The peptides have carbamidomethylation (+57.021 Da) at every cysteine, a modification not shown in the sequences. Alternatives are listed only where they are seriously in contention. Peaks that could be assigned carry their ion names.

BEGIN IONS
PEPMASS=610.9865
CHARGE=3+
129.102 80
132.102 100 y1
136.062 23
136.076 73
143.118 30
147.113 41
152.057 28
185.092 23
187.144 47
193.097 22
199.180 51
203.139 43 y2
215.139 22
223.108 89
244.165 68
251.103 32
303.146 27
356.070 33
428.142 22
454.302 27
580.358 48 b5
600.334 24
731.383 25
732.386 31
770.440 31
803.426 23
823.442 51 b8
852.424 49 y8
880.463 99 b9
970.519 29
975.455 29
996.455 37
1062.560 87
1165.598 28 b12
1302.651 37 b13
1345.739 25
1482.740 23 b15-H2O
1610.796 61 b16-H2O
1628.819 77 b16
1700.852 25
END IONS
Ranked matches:
1. RPVINAGDGVGEHPTQAL (highly likely)
Bond coverage: 8 of 17; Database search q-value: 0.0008; Measured neutral mass: 1829.938 Da; Order not shown by the fragments: R1-N5, A6-D8, G11-E12, P14-Q16

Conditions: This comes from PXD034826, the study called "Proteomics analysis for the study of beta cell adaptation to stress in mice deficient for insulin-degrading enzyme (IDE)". Source species: Mus musculus. Conditions of this sample: strain: NOD; material: pancreatic islets. Proteins were digested with trypsin. Tandem mass spectra were obtained on timsTOF. The peak lists were processed by MaxQuant, which moves fragments of known charge to their 1+ m/z.